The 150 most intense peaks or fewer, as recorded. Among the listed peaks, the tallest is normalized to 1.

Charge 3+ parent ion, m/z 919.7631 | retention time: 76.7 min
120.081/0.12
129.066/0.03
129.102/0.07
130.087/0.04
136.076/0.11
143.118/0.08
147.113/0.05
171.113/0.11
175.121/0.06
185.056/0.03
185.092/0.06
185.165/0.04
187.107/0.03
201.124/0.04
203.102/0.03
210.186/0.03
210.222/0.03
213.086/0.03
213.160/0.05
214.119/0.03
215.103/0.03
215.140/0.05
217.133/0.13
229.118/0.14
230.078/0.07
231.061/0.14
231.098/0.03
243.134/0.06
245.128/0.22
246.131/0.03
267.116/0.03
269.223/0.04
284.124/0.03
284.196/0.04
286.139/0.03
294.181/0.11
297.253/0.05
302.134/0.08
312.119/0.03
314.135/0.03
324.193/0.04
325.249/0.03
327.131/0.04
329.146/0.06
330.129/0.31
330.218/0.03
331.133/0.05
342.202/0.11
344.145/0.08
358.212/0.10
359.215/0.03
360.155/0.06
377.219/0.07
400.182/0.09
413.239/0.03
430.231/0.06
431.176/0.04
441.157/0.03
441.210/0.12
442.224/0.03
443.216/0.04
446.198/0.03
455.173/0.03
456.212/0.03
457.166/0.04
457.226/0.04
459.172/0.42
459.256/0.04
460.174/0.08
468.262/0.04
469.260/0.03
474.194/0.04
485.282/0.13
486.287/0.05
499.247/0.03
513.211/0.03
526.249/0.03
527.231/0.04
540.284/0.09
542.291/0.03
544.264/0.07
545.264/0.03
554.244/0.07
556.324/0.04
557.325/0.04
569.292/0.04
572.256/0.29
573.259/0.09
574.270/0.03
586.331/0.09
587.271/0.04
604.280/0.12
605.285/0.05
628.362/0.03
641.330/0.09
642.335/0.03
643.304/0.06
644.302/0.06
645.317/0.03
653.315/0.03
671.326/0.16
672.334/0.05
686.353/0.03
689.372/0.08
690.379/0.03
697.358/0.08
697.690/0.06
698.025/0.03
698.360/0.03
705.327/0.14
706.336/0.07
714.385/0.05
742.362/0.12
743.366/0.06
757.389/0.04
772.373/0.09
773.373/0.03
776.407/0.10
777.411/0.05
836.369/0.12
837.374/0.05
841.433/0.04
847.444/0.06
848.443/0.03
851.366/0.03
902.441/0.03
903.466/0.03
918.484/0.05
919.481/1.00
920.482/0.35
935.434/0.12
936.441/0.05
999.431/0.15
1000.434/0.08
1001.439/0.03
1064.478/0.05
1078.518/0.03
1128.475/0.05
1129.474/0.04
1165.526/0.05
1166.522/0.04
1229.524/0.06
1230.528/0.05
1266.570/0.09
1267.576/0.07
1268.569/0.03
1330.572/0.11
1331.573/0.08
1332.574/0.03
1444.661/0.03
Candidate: DDVELVAVNDPFITTEYMTYM[Oxidation]FK
Confidence: 99%
Mods: oxidation on M21; Formula: C125H185N25O41S2; Calculated mass: 2756.2601 Da; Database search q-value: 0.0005; Precursor neutral mass: 2756.267 Da; Stretches of unproven order: N9-I13, Y20-M21
Fragment annotation: {"120.081": "immonium F", "129.102": "y(1)-H2O", "130.087": "y(1)-NH3", "136.076": "immonium Y", "143.118": "int. VA-CO", "147.113": "y(1)", "171.113": "int. VA", "185.092": "int. DP-CO", "185.165": "int. LV-CO", "187.107": "int. DV-CO", "201.124": "int. VE-CO", "203.102": "int. TT", "213.086": "int. DP", "213.160": "int. LV", "214.119": "int. VN", "215.103": "int. DV", "215.140": "int. IT", "217.133": "int. PF-CO", "229.118": "int. VE", "230.078": "int. ND", "231.061": "b(2)", "231.098": "int. TE", "243.134": "int. EL", "245.128": "int. PF", "246.131": "int. PF M+1", "284.196": "int. LVA", "294.181": "y(2)", "302.134": "a(3)", "312.119": "b(3)-H2O", "324.193": "int. VEL-H2O", "327.131": "int. NDP", "329.146": "int. VND", "330.129": "b(3)", "331.133": "b(3) M+1", "342.202": "int. VEL", "344.145": "int. DVE", "358.212": "int. PFI", "359.215": "int. PFI M+1", "360.155": "int. DPF", "377.219": "y(3)-CH4SO", "400.182": "int. AVND", "413.239": "int. ELVA", "431.176": "a(4)", "441.157": "b(4)-H2O", "457.226": "int. DVEL", "459.172": "b(4)", "460.174": "b(4) M+1", "540.284": "y(4)-CH4SO", "544.264": "a(5)", "545.264": "a(5) M+1", "554.244": "b(5)-H2O", "572.256": "b(5)", "573.259": "b(5) M+1", "604.280": "y(4)", "605.285": "y(4) M+1", "641.330": "y(5)-CH4SO", "642.335": "y(5)-CH4SO M+1", "653.315": "b(6)-H2O", "671.326": "b(6)", "672.334": "b(6) M+1", "705.327": "y(5)", "706.336": "y(5) M+1", "742.362": "b(7)", "743.366": "b(7) M+1", "772.373": "y(6)-CH4SO", "773.373": "y(6)-CH4SO M+1", "836.369": "y(6)", "837.374": "y(6) M+1", "841.433": "b(8)", "935.434": "y(7)-CH4SO", "936.441": "y(7)-CH4SO M+1", "999.431": "y(7)", "1000.434": "y(7) M+1", "1001.439": "y(7) M+2", "1064.478": "y(8)-CH4SO", "1128.475": "y(8)", "1129.474": "y(8) M+1", "1165.526": "y(9)-CH4SO", "1166.522": "y(9)-CH4SO M+1", "1229.524": "y(9)", "1230.528": "y(9) M+1", "1266.570": "y(10)-CH4SO", "1267.576": "y(10)-CH4SO M+1", "1268.569": "y(10)-CH4SO M+2", "1330.572": "y(10)", "1331.573": "y(10) M+1", "1332.574": "y(10) M+2"}

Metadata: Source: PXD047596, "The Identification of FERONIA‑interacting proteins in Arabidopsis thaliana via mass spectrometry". Sample organism: Arabidopsis thaliana. Protease used: trypsin. MS2 spectra: HCD, acquired on Q Exactive HF-X.